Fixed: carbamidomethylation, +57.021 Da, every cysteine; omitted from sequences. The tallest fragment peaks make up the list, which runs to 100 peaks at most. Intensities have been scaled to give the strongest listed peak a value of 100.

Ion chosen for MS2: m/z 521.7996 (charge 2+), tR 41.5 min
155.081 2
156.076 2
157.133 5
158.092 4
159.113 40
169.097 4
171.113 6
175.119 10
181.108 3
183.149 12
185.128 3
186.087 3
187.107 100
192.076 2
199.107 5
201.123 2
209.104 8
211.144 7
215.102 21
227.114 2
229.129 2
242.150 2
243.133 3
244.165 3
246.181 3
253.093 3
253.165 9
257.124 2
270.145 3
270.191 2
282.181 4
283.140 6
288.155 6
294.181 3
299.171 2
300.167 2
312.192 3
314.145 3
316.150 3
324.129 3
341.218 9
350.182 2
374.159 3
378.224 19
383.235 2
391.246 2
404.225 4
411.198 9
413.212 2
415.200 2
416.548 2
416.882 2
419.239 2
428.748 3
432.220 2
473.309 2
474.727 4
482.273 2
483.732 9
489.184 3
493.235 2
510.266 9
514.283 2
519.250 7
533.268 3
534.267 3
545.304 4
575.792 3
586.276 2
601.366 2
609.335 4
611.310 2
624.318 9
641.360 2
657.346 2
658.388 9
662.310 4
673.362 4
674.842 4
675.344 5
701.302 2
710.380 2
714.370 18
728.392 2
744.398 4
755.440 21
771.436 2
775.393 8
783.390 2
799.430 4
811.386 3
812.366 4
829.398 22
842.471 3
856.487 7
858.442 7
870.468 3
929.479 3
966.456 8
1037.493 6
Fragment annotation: 246.18 [y2 +VK], 473.31 [y4 +QV], 601.37 [y5 +Q], 658.39 [y6 +G], 755.44 [y7 +P], 378.22 [y7²⁺], 856.49 [y8 +T], 428.75 [y8²⁺], 187.11 [b2 +SV], 288.16 [b3 +T], 641.36 [y6-NH3], 169.10 [b2-H2O], 270.15 [b3-H2O], 159.11 [a2], 283.14 [int(PGQ)], 314.15 [int(GQQ)], 411.20 [int(PGQQ)], 413.21 [int(GQQV)], 510.27 [int(PGQQV)], 609.34 [int(PGQQVV)]
Plausible peptides: {"SVTPGQQVVK": "very strong"}
Chemical formula: C45H79N13O15; Matched intensity: 42%; Bonds covered: 6 of 9; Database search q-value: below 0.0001; Protein: Signal recognition particle protein (ffh, Q5LNF9); Location: 67-76; Measured neutral mass: 1041.585 Da; Residues whose order the peaks leave open: S1-V2, Q7-V8, V9-K10

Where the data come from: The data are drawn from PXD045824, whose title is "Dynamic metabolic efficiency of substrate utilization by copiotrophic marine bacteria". The study's record names Alteromonas macleodii and Ruegeria pomeroyi DSS-3. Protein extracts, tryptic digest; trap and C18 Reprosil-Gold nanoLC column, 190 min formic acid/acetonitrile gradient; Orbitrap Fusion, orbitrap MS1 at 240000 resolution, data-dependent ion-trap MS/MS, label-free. Sample conditions: strain: DSS-3; material: cells; medium: acetate. enzyme=trypsin. The data come from Orbitrap Fusion.